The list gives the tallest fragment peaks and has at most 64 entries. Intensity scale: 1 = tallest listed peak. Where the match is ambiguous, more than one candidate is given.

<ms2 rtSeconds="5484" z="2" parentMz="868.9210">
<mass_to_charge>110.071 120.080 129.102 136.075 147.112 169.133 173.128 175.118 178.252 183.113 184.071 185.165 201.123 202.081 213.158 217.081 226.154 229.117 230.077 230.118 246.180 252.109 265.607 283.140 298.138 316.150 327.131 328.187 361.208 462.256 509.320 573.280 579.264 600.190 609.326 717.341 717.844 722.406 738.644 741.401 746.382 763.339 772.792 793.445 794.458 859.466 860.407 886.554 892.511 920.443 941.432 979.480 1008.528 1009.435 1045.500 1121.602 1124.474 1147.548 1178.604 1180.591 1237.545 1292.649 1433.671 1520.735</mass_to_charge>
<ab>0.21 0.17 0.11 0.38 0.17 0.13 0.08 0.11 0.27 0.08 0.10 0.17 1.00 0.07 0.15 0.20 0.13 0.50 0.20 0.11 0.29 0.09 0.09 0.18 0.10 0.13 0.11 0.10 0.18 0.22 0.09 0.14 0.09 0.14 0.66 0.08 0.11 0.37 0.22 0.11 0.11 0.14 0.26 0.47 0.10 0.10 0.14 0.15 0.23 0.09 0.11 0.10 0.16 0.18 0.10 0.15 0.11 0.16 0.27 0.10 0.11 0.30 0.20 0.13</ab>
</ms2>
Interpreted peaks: y1 +K at 147.112, y2 +V at 246.180, y3 +D at 361.208, y4 +T at 462.256, y5 +F at 609.326, y6 +I at 722.406, y7 +A at 793.445, y8 +V at 892.511, y10 +ND at 1121.602, y11 +G at 1178.604, y12 +N at 1292.649, b2 +DI at 229.117, b3 +S at 316.150, y1-H2O at 129.102, b3-H2O at 298.138, a2 at 201.123, p-NH3++ at 860.407, int ND-CO at 202.081, int SE at 217.081, int ND at 230.077, immonium F at 120.080
Candidate: DISENGNDVAIFTDVK
Confidence: 0.99
Other possibilities: none
Bonds covered: 13 of 15 | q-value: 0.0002 | Measured neutral mass: 1735.827 Da | Stretches of unproven order: D1-I2, N7-D8

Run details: The sample: organism: Saccharomyces cerevisiae. Proteolysis was carried out with trypsin. Spectra were acquired by HCD fragmentation.